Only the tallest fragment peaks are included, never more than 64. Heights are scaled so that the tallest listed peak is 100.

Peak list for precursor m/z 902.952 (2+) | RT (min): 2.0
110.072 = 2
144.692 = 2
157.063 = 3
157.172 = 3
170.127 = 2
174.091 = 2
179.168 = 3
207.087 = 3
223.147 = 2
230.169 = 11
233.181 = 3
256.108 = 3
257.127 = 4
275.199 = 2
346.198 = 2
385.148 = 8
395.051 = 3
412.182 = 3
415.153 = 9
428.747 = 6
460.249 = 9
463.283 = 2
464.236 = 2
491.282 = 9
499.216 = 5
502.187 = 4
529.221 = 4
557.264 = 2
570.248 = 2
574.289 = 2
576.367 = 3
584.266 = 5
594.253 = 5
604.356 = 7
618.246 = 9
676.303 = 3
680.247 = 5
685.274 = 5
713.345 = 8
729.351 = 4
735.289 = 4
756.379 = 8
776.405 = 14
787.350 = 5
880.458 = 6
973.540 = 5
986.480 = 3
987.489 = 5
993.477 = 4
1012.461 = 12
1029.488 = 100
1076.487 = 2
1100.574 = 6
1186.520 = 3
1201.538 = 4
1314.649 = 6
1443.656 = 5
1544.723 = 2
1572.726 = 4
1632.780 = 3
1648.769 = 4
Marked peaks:
y4	460.249
y5	574.289
y9	1029.488
y11	1201.538
y13	1443.656
b2	491.282
b3	604.356
b5	776.405
y5-NH3	557.264
y7-NH3	787.350
y9-NH3	1012.461
a2	463.283
a3	576.367
internal-PQTEN	570.248
Candidate: (+304.21)-GEIGDPQTENPSTR (90%)
Elemental formula: C68[13C]7H122N20[15N]2O29
Theoretical neutral mass: 1803.8924 Da
Cleavages seen: 6 of 13
Order taken from the database: G4-D5, P6-E9, P11-R14

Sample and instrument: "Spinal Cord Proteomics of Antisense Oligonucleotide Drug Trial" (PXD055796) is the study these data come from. Derived from Homo sapiens. The proteins underwent trypsin digestion. Tandem mass spectra were obtained on Orbitrap Astral by means of HCD fragmentation.